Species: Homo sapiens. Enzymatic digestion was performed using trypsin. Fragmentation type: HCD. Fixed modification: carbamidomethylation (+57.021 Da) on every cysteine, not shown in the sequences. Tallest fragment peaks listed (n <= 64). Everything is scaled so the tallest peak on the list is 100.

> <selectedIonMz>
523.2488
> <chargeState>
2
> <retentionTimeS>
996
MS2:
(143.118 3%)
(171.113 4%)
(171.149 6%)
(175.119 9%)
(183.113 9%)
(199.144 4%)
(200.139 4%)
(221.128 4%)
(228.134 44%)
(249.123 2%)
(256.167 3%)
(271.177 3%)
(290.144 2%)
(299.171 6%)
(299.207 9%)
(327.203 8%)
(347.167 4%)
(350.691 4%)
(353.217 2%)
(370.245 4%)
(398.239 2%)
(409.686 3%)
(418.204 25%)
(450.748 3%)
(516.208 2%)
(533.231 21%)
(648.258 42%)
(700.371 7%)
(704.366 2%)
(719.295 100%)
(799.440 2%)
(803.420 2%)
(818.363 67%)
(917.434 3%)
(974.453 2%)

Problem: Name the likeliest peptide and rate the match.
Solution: AGVVAN[+0.9840]DAGDR (near certain, 99%)

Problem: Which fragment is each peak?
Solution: y_1+ = 175.119; y_2+ = 290.144; y_3+ = 347.167; y_4+ = 418.204; y_5+ = 533.231; y_6+ = 648.258; y_7+ = 719.295; y_8+ = 818.363; y_8++ = 409.686; y_9+ = 917.434; y_10+ = 974.453; b_3+ = 228.134; b_4+ = 327.203; b_5+ = 398.239; y_5-NH3+ = 516.208; a_3+ = 200.139; a_4+ = 299.207; a_5+ = 370.245; VA-CO internal = 143.118; VA internal = 171.113; VV-CO internal = 171.149; VV internal = 199.144; GVV internal = 256.167